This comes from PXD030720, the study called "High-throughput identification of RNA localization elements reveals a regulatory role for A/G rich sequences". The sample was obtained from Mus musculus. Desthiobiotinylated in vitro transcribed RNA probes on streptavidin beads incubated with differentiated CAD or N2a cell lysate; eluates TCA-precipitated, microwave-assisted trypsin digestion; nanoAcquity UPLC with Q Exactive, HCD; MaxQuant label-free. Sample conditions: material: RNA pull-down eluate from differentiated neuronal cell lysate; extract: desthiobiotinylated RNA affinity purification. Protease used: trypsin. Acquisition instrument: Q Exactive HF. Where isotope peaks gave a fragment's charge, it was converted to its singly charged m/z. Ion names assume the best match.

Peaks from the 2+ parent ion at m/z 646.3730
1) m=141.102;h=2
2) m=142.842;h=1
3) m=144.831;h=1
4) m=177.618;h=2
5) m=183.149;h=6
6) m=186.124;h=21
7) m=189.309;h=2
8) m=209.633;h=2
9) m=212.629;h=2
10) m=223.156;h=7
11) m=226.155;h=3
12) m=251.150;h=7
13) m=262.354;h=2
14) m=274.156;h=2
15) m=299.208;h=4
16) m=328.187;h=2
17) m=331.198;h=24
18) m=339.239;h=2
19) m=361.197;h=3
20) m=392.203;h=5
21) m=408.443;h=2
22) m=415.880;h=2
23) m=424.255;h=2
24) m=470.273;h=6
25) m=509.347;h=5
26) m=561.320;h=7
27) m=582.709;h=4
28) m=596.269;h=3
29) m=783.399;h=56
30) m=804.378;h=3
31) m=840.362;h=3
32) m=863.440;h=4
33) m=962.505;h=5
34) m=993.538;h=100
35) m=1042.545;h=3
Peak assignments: 186.124: internal-GK, 226.155: internal-KP, 299.208: b3, 339.239: internal-KPI, 392.203: y7^2+, 470.273: y4, 509.347: b5, 561.320: y10^2+, 783.399: y7, 993.538: y9
Peptide: LGKPIPSEPTPR (90%)
PTMs: none; Matched intensity: 68%; Protein match: Zinc finger RNA binding protein 2 (Zfr2, E9Q5M4); Species: Mus musculus; Neutral mass: 1290.731 Da; Order not shown by the fragments: L1-G2, P4-I5, P6-E8, P9-R12